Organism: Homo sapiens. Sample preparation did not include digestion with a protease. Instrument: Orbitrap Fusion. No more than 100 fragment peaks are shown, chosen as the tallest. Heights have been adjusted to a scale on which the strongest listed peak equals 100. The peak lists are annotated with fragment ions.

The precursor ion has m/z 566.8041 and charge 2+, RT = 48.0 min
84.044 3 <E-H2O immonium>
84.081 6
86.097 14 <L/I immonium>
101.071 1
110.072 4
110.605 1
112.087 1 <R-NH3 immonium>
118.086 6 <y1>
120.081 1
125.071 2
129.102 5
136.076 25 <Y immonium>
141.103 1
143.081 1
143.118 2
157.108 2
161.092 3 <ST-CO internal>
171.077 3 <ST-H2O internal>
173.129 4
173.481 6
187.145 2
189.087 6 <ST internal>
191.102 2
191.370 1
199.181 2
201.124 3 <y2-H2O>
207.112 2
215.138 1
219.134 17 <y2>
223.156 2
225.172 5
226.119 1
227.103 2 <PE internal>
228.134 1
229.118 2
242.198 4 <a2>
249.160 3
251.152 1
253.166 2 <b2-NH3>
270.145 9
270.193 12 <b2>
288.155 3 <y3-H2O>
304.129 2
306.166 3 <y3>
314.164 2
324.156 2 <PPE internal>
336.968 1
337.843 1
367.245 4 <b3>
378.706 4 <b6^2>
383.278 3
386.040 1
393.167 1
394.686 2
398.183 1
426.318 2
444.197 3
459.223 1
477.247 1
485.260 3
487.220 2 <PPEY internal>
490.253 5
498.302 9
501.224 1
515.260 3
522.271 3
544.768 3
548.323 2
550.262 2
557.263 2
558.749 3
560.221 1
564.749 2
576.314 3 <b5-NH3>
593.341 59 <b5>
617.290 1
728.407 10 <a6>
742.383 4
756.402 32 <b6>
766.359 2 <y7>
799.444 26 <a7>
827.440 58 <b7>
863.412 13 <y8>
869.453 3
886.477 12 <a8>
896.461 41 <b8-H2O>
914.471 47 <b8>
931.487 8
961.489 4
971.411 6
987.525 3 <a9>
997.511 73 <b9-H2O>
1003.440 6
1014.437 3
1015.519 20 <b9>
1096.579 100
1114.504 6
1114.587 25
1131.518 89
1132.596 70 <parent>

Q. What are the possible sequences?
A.
1. RLPPEYASTV | 99%